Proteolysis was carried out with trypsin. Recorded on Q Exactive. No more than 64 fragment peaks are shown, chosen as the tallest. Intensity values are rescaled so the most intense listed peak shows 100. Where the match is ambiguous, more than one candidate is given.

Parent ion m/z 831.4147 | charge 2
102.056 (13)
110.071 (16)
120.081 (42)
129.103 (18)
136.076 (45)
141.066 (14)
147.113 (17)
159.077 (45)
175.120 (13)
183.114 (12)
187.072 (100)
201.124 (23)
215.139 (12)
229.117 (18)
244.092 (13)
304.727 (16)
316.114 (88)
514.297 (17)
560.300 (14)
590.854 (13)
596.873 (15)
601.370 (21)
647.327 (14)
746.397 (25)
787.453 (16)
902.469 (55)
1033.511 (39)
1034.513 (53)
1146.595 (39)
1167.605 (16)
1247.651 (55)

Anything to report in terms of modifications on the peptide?
No, none.

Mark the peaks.
y1 at 147.113 | y6 at 601.370 | y7 at 787.453 | y8 at 902.469 | y9 at 1033.511 | y10 at 1146.595 | y11 at 1247.651 | b2 at 187.072 | b3 at 316.114 | y1-H2O at 129.103 | a2 at 159.077 | VT-H2O internal at 183.114 | VT internal at 201.124 | TL internal at 215.139 | EV internal at 229.117 | immonium E at 102.056

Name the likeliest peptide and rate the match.
1) GEEVTLMDWGNAIVK	almost certain